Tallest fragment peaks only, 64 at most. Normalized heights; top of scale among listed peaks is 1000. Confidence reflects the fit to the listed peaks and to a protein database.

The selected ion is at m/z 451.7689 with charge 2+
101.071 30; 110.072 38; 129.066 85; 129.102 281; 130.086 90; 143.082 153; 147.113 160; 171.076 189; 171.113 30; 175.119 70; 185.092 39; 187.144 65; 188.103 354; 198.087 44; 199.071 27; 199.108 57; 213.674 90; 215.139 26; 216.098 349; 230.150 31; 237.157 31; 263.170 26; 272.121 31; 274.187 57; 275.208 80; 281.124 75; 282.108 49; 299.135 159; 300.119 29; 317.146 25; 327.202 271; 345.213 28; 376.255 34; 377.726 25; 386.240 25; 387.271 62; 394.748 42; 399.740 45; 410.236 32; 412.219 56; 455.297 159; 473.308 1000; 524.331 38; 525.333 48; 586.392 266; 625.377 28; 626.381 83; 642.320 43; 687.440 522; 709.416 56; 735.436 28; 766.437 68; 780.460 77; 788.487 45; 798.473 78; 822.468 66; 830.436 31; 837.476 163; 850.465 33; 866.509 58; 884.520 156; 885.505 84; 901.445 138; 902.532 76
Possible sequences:
- NTTIPTKK (prob. 99%)
Chemical formula: C39H71N11O13 | Precursor error: -0.0 ppm | Intensity explained: 64% | Bond coverage: 7 of 7 | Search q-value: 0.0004 | Protein: Stress-70 protein, mitochondrial (HSPA9, P38646) | Protein's organism: Homo sapiens | Observed mass: 901.523 Da | Residues whose order the peaks leave open: none
Fragment ions: 147.113 y(1) +K, 275.208 y(2) +K, 376.255 y(3) +T, 473.308 y(4) +P, 237.157 y(4)²⁺, 586.392 y(5) +I, 687.440 y(6) +T, 788.487 y(7) +T, 394.748 y(7)²⁺, 216.098 b(2) +NT, 317.146 b(3) +T, 129.102 y(1)-H2O, 130.086 y(1)-NH3, 455.297 y(4)-H2O, 198.087 b(2)-H2O, 199.071 b(2)-NH3, 299.135 b(3)-H2O, 300.119 b(3)-NH3, 412.219 b(4)-H2O, 188.103 a(2), 902.532 precursor, 171.113 PT-CO internal, 187.144 TI-CO internal, 199.108 PT internal, 215.139 TI internal, 230.150 TK internal, 327.202 PTK internal

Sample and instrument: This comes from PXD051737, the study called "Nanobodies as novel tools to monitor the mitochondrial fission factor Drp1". Species: Homo sapiens. The proteins were cleaved with trypsin. Note that the instrument was Q Exactive HF. The software merged each recognised isotope cluster into one peak at charge 1.